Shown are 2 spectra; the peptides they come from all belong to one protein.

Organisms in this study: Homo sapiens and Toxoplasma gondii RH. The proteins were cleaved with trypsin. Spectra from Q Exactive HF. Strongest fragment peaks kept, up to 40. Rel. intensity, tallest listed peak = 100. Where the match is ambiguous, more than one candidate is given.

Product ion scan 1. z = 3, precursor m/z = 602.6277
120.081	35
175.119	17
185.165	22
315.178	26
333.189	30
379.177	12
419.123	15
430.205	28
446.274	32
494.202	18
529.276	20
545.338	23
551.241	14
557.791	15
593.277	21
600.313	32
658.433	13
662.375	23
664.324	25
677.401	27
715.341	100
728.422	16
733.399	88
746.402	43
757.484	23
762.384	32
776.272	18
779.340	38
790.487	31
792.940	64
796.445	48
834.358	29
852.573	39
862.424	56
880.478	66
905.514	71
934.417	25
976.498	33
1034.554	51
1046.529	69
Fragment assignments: {"imm F": 120.081, "y1": 175.119, "y3-CH4SO": 315.178, "y3": 379.177, "y4-CH4SO": 430.205, "y4": 494.202, "y5-CH4SO": 529.276, "y5": 593.277, "y6-CH4SO": 600.313, "b6": 662.375, "y7-CH4SO": 715.341, "b7": 733.399, "y7": 779.340, "b8": 880.478}
ID: SPHLVQAFFDAVDGM(+15.99)R
Reliability: near certain

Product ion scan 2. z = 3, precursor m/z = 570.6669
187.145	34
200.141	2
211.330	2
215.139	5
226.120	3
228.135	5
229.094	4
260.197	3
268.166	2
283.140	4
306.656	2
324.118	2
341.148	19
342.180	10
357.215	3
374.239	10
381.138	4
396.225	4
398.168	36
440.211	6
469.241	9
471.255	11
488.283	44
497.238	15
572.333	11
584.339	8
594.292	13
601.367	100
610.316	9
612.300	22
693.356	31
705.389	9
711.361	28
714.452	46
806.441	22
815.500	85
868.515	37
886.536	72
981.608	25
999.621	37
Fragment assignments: {"a2": 187.145, "internal LN-CO": 200.141, "b2": 215.139, "internal PQ": 226.120, "internal LN": 228.135, "internal NN": 229.094, "y2": 260.197, "internal IGP": 268.166, "internal GPQ": 283.140, "internal PQD": 341.148, "internal LNN": 342.180, "y3-NH3": 357.215, "y3": 374.239, "internal IGPQ": 396.225, "internal GPQD": 398.168, "internal PQDV": 440.211, "y4-NH3": 471.255, "y4": 488.283, "y5-NH3": 584.339, "b6-H2O": 594.292, "y5": 601.367, "b6": 612.300, "b7-H2O": 693.356, "b7": 711.361, "y6": 714.452, "b8-H2O": 806.441, "y7": 815.500, "y8": 886.536, "y9-H2O": 981.608, "y9": 999.621}
ID: TIGPQDVLATLLNNLK
Reliability: near certain

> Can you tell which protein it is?
Putative U2 small nuclear ribonucleoprotein family protein (BN1205_044490, B9QFB9, Toxoplasma gondii).

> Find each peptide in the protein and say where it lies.
TIGPQDVLATLLNNLK (1169-1184), SPHLVQAFFDAVDGMR (1305-1320).

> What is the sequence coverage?
32 of its 1386 residues (2%).